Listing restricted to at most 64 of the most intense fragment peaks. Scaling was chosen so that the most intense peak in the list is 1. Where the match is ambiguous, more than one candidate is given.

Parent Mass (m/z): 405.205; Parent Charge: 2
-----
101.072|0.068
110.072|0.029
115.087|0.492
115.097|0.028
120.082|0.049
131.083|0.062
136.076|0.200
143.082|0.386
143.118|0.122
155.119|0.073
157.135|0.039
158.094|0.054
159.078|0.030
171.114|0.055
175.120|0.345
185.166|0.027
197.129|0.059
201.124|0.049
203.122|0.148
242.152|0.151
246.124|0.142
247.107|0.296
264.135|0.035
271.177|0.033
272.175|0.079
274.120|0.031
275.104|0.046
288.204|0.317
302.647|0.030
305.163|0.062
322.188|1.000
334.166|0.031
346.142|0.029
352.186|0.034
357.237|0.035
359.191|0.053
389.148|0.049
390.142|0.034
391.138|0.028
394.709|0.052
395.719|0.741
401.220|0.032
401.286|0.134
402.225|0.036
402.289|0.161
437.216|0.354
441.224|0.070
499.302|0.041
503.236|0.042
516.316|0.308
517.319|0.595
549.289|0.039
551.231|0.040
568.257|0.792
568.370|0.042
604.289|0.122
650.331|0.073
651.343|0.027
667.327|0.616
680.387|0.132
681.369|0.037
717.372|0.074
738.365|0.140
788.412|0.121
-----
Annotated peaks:
mz,ion
175.120,y1
322.188,y2
437.216,y3
568.257,y4
667.327,y5
334.166,y5^2+
738.365,y6
143.082,b2
242.152,b3
158.094,y1-NH3
305.163,y2-NH3
551.231,y4-NH3
115.087,a2
143.118,int. AV-CO
171.114,int. AV
346.142,int. VMD
120.082,immonium F
Top candidate: AAVMDFR
Conf.: 99%
Modified residues: none | Formula: C35H56N10O10S | Matched intensity: 49% | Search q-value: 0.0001 | Protein: Fe-S oxidoreductase (SAMN02745219_00968, A0A1M6DM28) | Neutral mass: 808.395 Da

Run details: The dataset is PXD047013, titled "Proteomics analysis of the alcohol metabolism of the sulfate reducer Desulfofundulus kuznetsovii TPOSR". Origin (species): Desulfofundulus sp. TPOSR. Cleavage enzyme: trypsin. Precursors were fragmented using HCD; instrument: Orbitrap Exploris 480.